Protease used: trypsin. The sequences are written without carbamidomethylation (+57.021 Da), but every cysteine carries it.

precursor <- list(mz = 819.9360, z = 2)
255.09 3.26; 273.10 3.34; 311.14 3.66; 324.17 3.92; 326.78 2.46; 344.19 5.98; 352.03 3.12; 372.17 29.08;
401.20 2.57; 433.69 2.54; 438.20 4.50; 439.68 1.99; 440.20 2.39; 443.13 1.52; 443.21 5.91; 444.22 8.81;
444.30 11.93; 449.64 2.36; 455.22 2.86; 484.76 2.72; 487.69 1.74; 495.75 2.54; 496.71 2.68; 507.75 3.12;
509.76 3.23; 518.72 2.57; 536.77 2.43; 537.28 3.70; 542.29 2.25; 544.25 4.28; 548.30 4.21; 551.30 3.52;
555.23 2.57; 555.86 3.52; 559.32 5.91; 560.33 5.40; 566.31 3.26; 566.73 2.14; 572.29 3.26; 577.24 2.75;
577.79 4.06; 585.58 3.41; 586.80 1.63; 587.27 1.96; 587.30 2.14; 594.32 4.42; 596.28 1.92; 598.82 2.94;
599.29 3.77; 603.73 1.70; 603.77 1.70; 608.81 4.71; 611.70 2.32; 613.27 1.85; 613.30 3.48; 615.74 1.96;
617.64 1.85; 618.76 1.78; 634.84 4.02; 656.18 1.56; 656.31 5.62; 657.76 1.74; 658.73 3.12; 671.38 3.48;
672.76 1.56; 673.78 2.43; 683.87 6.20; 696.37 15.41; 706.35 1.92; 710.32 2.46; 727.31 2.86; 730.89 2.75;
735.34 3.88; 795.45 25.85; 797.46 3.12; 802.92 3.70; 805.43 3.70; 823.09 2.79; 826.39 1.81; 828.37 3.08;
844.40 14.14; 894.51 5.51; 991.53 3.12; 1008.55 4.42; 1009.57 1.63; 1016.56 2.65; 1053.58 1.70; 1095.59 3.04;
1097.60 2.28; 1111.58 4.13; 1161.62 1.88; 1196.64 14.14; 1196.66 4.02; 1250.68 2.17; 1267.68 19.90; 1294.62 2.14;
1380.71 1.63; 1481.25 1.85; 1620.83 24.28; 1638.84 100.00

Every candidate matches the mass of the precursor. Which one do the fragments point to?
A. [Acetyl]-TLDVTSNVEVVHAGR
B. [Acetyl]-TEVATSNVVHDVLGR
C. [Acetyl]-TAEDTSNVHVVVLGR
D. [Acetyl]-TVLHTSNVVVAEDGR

B, that is, [Acetyl]-TEVATSNVVHDVLGR.

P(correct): 90%
Assigned peaks:
444.30 → y4
559.32 → y5
696.37 → y6
795.45 → y7
894.51 → y8
1008.55 → y9
1095.59 → y10
548.30 → y10^2
1196.64 → y11
598.82 → y11^2
1267.68 → y12
683.87 → y13^2
273.10 → b2
372.17 → b3
443.21 → b4
544.25 → b5
844.40 → b8
1294.62 → b12
542.29 → y5-NH3
991.53 → y9-NH3
613.27 → b6-H2O
727.31 → b7-H2O
826.39 → b8-H2O
344.19 → a3
1638.84 → precursor
401.20 → EVAT internal